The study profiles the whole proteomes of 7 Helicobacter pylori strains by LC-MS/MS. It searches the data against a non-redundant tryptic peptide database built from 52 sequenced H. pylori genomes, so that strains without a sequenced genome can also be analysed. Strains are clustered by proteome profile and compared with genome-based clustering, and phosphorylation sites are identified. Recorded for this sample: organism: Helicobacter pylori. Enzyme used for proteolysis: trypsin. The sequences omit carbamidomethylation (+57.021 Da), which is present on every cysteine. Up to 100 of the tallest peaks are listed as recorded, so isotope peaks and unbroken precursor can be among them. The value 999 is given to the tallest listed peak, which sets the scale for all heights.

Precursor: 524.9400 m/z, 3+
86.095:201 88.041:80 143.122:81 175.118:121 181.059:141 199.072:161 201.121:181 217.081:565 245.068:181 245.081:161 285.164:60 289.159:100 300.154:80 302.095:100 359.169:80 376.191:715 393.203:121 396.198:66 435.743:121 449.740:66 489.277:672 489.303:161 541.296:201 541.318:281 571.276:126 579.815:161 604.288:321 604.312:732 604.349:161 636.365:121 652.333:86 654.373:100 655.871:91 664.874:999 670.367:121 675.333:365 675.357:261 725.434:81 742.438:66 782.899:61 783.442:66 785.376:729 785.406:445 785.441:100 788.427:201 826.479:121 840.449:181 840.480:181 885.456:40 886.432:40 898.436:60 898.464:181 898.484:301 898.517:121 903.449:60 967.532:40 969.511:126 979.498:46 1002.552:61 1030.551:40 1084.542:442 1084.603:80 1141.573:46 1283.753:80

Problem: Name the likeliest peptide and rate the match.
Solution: DEGLRVDIADLSNR (prob. 99%)

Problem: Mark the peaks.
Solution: 175.118 = y1 +R; 289.159 = y2 +N; 376.191 = y3 +S; 489.277 = y4 +L; 604.312 = y5 +D; 675.333 = y6 +A; 788.427 = y7 +I; 903.449 = y8 +D; 1002.552 = y9 +V; 579.815 = y10^2+ +R; 636.365 = y11^2+ +L; 664.874 = y12^2+ +G; 245.081 = b2 +DE; 302.095 = b3 +G; 571.276 = b5 +LR; 670.367 = b6 +V; 785.376 = b7 +D; 393.203 = b7^2+; 898.464 = b8 +I; 449.740 = b8^2+; 969.511 = b9 +A; 1084.542 = b10 +D; 359.169 = y3-NH3; 885.456 = y8-H2O; 886.432 = y8-NH3; 1141.573 = y10-NH3; 655.871 = y12-H2O^2+; 652.333 = b6-H2O; 88.041 = a1; 217.081 = a2; 201.121 = internal LS; 300.154 = internal EGL; 86.095 = imm L/I